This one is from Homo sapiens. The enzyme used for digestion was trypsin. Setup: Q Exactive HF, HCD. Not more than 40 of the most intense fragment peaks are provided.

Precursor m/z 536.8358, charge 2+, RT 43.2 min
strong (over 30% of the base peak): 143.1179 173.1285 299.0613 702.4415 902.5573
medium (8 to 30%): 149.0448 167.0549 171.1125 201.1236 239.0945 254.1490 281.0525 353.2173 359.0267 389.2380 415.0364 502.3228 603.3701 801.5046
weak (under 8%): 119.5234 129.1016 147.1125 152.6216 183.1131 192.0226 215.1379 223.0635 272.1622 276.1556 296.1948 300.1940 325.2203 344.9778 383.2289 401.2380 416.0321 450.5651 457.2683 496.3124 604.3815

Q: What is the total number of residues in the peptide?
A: Number of residues: 10.

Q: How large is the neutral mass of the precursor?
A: M = (m/z − 1.00728) × 2 = 1071.657 Da.

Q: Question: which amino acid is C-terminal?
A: Lysine (K).

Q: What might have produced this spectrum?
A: AVTVVTLLEK, 99%

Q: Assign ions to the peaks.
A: {"143.1179": "a2", "702.4415": "y6", "173.1285": "int. VT-CO", "902.5573": "y8", "171.1125": "b2", "603.3701": "y5", "201.1236": "int. VT", "254.1490": "b3-H2O", "801.5046": "y7", "502.3228": "y4", "389.2380": "y3", "353.2173": "b4-H2O", "272.1622": "b3", "276.1556": "y2", "147.1125": "y1", "129.1016": "y1-H2O", "300.1940": "int. VTV", "401.2380": "int. TVVT", "183.1131": "int. VT-H2O", "457.2683": "int. TLLE", "215.1379": "int. TL"}

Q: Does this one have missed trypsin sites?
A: Missed cleavages: none.